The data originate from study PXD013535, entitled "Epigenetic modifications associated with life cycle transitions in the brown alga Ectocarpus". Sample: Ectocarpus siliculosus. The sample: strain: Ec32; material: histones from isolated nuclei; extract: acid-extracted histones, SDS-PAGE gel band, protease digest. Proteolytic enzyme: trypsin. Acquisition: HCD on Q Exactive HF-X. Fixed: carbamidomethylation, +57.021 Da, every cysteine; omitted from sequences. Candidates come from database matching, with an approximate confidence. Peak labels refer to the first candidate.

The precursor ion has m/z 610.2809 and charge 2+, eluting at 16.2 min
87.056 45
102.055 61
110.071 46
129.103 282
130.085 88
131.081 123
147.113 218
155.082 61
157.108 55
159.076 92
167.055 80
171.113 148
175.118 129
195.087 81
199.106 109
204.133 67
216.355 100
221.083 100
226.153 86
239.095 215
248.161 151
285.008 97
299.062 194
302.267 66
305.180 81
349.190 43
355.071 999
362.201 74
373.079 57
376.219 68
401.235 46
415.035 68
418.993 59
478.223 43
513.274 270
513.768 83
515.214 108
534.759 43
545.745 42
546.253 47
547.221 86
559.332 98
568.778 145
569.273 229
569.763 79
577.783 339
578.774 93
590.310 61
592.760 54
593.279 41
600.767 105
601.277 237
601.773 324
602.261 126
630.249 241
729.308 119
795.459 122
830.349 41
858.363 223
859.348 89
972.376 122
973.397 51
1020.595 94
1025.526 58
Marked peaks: 147.113 y1, 248.161 y2, 362.201 y3, 590.310 y5, 515.214 b4, 630.249 b5, 729.308 b6, 858.363 b7, 129.103 y1-H2O, 130.085 y1-NH3, 601.277 prec-H2O++, 601.773 prec-NH3++, 87.056 imm. N, 102.055 imm. E
Likeliest peptide: RENDDVENTK (almost certain, 99%)
Modified residues: none; Molecular formula: C47H78N16O22; Calculated monoisotopic mass: 1218.5477 Da; Bonds covered: 6 of 9; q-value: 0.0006; Protein: Calmodulin (Esi_0017_0036, D7FMI4); Protein's organism: Ectocarpus siliculosus; Observed mass: 1218.547 Da